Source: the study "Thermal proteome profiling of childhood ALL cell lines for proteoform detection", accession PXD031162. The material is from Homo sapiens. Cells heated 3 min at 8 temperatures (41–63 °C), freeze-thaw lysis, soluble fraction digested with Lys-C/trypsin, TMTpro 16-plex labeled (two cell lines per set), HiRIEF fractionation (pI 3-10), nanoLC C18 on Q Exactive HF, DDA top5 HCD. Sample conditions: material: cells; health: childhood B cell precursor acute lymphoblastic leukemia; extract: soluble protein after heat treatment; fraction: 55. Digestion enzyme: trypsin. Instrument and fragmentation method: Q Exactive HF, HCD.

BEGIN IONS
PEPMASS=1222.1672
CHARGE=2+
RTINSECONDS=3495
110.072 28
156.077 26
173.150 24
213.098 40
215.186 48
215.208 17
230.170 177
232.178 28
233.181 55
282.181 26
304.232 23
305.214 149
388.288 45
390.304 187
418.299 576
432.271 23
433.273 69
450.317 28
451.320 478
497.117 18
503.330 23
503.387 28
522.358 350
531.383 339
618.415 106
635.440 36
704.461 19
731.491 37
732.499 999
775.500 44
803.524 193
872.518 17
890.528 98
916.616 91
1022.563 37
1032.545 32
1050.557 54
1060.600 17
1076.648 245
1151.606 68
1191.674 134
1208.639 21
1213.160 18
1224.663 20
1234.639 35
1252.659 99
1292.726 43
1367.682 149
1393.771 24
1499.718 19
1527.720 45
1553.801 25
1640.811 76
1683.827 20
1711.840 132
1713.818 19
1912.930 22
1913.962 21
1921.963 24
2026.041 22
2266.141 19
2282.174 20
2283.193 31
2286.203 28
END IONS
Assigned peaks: 451.320 is y1, 522.358 is y2, 635.440 is y3, 732.499 is y4, 803.524 is y5, 916.616 is y6, 1076.648 is y7, 1191.674 is y8, 1292.726 is y9, 1393.771 is y10, 1553.801 is y11, 1912.930 is y15, 2026.041 is y16, 418.299 is b1, 531.383 is b2, 618.415 is b3, 890.528 is b6, 1050.557 is b7, 1151.606 is b8, 1252.659 is b9, 1367.682 is b10, 1527.720 is b11, 1640.811 is b12, 1711.840 is b13, 1921.963 is b15, 872.518 is b6-H2O, 1032.545 is b7-H2O, 1234.639 is b9-H2O, 390.304 is a1, 503.387 is a2, 1022.563 is a7, 1224.663 is a9, 1499.718 is a11, 1213.160 is prec-H2O 2+, 282.181 is internal LAP, 305.214 is cleaved tag
Plausible peptides:
1) (+304.21)-IISNASC(+57.02)TTN(+0.98)C(+57.02)LAPLAK(+304.21), 0.99
Molecular formula: C92[13C]14H181N23[15N]4O33S2
Monoisotopic mass: 2442.3108 Da
Precursor mass error: +3.7 ppm
Source protein: Glyceraldehyde-3-phosphate dehydrogenase (GAPDH, P04406)
Location: 146-162
Observed mass: 2442.320 Da
Order not shown by the fragments: N4-S6